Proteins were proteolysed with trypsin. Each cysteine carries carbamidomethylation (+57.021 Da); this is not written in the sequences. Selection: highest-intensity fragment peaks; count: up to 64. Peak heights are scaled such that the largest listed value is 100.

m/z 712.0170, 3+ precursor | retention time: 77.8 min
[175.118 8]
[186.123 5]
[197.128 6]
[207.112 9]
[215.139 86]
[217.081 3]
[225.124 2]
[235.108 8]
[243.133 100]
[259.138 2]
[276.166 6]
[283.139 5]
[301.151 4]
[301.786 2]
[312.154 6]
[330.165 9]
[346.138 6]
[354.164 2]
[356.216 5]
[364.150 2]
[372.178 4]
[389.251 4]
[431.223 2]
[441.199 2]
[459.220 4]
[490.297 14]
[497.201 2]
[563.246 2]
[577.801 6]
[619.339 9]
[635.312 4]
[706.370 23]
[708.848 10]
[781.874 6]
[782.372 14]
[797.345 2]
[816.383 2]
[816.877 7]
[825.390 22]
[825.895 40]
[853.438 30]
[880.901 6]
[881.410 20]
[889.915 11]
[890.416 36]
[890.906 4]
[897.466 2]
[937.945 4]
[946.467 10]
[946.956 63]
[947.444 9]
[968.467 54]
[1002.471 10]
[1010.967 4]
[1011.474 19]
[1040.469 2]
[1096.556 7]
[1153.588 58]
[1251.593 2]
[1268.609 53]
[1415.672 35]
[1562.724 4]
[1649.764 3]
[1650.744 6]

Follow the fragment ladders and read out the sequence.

The precursor sits at m/z 712.0170 with charge 3+, so the neutral mass is 2133.029 Da.

y series | from C-terminus | start H2O + H+ (19.018):
y1 175.118: +156.100 = R
y2 276.166: +101.048 = T
y3 389.251: +113.085 = L/I
y4 490.297: +101.046 = T
y5 619.339: +129.042 = E
y6 706.370: +87.031 = S
y7 853.438: +147.068 = F
y8 968.467: +115.029 = D
y9 1096.556: +128.089 = K
y10 1153.588: +57.032 = G
y11 1268.609: +115.021 = D
y12 1415.672: +147.063 = F
y13 1562.724: +147.052 = F
y14 1649.764: +87.040 = S
Last y ion to MH+: 484.27 = a gap of unknown composition

b series, N-terminal residue first, counted from a proton (1.007):
b2 243.133: +242.126 = a gap that fits E + L/I, or K + N (order open)
b3 356.216: +113.083 = L/I

Given the precursor mass, the b ion at 356.216 and the y ion at 1649.764 break bonds that are 129.06 apart: E

Reading, N- to C-terminus: [242.126 Da]LESFFDGKDFSETLTR (unresolved stretches are given as masses). Any L could be I.

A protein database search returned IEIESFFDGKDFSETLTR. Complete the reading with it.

242.126 = IE (calculated 242.127)
Whole peptide: calculated 2133.027 Da, measured 2133.029.

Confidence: high
Peak identities: b2 243.13, a2 215.14, y10 1153.59, y8 968.47, y11 1268.61, y14^2 13C 825.90, y12 1415.67, y7 853.44, y6 706.37, y14^2 825.39, y15-NH3^2 881.41, y4 490.30, y15^2 889.92, y17-NH3^2 1002.47, y16^2 946.47, int(SF-CO) 207.11, y5 619.34, int(IES) 330.17, int(SF) 235.11, y1 175.12, y14-NH3^2 816.88, y9 1096.56, int(ESF-H2O) 346.14, y15-H2O^2 880.90, int(IES-H2O) 312.15, y2 276.17, y13^2 781.87, b3 356.22, y3-H2O^2 186.12, y3 389.25, y13 1562.72, int(EIE) 372.18, int(DGK) 301.15, y17^2 1010.97, y16-NH3^2 937.95, int(ES) 217.08, y14 1649.76, y11-NH3 1251.59, int(SFFD) 497.20, int(EIE-H2O) 354.16, int(ESF) 364.15, b2-H2O 225.12, y14-H2O^2 816.38, y2-NH3 259.14